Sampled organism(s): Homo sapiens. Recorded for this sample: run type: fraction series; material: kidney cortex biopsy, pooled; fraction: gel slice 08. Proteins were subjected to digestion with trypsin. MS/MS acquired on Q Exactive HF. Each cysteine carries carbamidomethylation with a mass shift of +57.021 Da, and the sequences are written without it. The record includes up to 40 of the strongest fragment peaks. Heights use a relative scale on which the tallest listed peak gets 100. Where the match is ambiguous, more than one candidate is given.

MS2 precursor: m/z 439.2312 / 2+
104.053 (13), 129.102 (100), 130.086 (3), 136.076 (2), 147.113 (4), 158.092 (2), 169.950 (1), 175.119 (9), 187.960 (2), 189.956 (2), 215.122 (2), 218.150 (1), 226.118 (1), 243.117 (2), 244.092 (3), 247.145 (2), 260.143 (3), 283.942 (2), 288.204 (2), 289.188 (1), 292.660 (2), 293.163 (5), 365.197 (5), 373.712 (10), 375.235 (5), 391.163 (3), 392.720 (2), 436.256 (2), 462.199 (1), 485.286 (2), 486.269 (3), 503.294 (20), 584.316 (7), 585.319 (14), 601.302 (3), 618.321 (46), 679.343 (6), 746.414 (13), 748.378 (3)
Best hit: MKDQSLR, probability 0.99
Chemical formula: C35H64N12O12S; Precursor mass error: -1.0 ppm; Share of listed intensity explained: 45%; Backbone bonds with an ion: 6 of 6; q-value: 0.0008; From protein: Protein phosphatase 1 regulatory subunit 21 (PPP1R21, Q6ZMI0); Observed mass: 876.448 Da; Residues the ladder does not order: none
Peak assignments:
104.053 13 immonium M
129.102 100 n/a
130.086 3 n/a
136.076 2 n/a
147.113 4 n/a
158.092 2 y_1-17
169.950 1 n/a
175.119 9 y_1
187.960 2 n/a
189.956 2 n/a
215.122 2 n/a
218.150 1 n/a
226.118 1 n/a
243.117 2 b_2-17
244.092 3 int DQ
247.145 2 n/a
260.143 3 b_2
283.942 2 n/a
288.204 2 y_2
289.188 1 n/a
292.660 2 n/a
293.163 5 n/a
365.197 5 y_6-17^2+
373.712 10 y_6^2+
375.235 5 y_3
391.163 3 n/a
392.720 2 n/a
436.256 2 n/a
462.199 1 n/a
485.286 2 y_4-18
486.269 3 y_4-17
503.294 20 y_4
584.316 7 n/a
585.319 14 n/a
601.302 3 n/a
618.321 46 y_5
679.343 6 n/a
746.414 13 y_6
748.378 3 n/a